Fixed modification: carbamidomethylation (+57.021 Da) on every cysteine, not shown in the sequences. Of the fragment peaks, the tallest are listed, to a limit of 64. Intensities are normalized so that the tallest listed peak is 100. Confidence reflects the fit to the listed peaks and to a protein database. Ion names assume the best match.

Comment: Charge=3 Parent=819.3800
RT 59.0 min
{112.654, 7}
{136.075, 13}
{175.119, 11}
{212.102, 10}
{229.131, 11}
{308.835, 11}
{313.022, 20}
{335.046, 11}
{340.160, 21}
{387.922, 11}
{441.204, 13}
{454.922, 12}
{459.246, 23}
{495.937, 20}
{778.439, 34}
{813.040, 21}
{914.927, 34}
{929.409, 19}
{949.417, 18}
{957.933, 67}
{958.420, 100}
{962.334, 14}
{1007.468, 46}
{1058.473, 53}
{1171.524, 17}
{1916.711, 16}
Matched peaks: 175.119 [y1 +R]; 459.246 [y3 +HF]; 929.409 [y7]; 1171.524 [y9 +LE]; 957.933 [y16++]; 1007.468 [y17++ +V]; 949.417 [y16-NH3++]
Peptide: (+42.01)-NGQTVSGLDANWLEHMSDHFR
Match confidence: very likely
Also possible: none
Cleavages seen: 6 of 20
Protein's organism: Homo sapiens

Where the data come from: Organism(s): Homo sapiens. Proteins were digested with trypsin. Fragment ions were generated by HCD.